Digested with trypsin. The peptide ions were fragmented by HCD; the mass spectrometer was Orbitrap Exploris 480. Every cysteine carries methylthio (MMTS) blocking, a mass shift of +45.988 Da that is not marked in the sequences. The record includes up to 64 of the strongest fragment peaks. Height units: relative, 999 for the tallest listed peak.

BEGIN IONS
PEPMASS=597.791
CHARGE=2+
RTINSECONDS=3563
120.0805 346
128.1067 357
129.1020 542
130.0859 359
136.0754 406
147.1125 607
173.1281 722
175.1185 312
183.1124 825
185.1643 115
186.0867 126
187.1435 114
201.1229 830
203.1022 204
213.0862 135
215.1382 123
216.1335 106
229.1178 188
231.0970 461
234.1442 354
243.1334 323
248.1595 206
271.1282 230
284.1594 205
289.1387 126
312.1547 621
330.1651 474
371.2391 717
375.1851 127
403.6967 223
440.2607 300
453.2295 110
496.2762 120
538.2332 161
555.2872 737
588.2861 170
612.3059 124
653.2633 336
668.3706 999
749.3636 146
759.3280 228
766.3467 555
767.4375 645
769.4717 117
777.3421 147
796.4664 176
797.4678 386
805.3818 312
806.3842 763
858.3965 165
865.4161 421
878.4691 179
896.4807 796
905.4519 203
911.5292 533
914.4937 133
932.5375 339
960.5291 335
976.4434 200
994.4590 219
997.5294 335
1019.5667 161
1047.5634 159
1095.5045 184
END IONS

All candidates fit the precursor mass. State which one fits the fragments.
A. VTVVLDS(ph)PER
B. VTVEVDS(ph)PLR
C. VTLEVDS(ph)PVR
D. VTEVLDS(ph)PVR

Choice D, VTEVLDS(ph)PVR. How many b and y ions match? 4 for A, 5 for B, 7 for C and 10 for D.

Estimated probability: 99%
Peaks accounted for: 668.3706 y(6)-H3PO4, 201.1229 b(2), 183.1124 b(2)-H2O, 896.4807 y(8)-H3PO4, 555.2872 y(5)-H3PO4, 173.1281 a(2), 371.2391 y(3), 767.4375 y(7)-H3PO4, 312.1547 b(3)-H2O, 766.3467 y(6), 330.1651 b(3), 231.0970 TE internal, 865.4161 y(7), 653.2633 y(5), 997.5294 y(9)-H3PO4, 175.1185 y(1), 440.2607 y(4)-H3PO4, 994.4590 y(8), 203.1022 TE-CO internal, 976.4434 y(8)-H2O, 229.1178 EV internal, 1095.5045 y(9), 538.2332 y(4), 213.0862 TE-H2O internal